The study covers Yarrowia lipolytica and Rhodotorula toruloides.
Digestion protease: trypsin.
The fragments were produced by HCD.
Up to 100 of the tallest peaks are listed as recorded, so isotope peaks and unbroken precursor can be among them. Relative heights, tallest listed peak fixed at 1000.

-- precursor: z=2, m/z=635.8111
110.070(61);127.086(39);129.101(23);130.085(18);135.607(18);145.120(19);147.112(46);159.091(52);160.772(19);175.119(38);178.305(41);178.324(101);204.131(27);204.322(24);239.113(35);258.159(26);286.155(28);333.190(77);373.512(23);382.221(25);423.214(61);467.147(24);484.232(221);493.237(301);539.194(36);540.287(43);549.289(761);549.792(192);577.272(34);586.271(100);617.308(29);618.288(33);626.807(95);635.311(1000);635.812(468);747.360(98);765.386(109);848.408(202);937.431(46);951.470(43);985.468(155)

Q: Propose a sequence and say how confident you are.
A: VWHTSLQEDR
Assignment confidence: 99%

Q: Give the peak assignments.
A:
635.81 prec 2+
493.24 y8 2+
484.23 y8-H2O 2+
848.41 y7
985.47 y8
586.27 y9 2+
747.36 y6
626.81 prec-H2O 2+
110.07 H immonium
423.21 b3
159.09 W immonium
175.12 y1
239.11 int(HT)
577.27 y9-H2O 2+
286.16 b2
258.16 a2

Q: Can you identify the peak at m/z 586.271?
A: Peak m/z 586.271 -> y9 2+: the last 9 residues (WHTSLQEDR), charge 2+.

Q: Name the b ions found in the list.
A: b2 and b3.

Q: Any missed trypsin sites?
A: Missed sites: 0.